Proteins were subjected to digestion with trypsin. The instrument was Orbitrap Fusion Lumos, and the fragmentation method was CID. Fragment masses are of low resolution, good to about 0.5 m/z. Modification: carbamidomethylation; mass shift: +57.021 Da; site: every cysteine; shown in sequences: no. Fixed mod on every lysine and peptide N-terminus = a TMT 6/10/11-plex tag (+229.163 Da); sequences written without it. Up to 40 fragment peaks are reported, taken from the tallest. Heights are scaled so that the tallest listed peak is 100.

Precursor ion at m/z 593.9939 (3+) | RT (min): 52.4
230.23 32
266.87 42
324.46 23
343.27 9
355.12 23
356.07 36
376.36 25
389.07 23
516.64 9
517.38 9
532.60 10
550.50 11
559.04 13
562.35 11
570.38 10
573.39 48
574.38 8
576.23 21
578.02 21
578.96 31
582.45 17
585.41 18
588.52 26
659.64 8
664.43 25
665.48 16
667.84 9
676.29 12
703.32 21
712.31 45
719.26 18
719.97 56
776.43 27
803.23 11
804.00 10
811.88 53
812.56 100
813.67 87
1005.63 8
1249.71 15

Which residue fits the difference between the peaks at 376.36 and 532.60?
Gap of 156.24 observed, consistent with residue mass 156.10 for arginine (R).

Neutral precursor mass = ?
1778.960 Da, which is the difference m/z − 1.00728 multiplied by 3.

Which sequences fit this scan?
ISSFPNEEDRK [very high, 99%]

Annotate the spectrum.
266.87: y2^2
776.43: y4
376.36: y1
664.43: b4
389.07: y4^2
324.46: y3^2
703.32: b10^2
719.26: y10^2
559.04: y7^2
676.29: y9^2
532.60: y2
517.38: b3
343.27: b1

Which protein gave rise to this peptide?
DNA polymerase kappa (POLK, Q9UBT6), residues 513 to 523.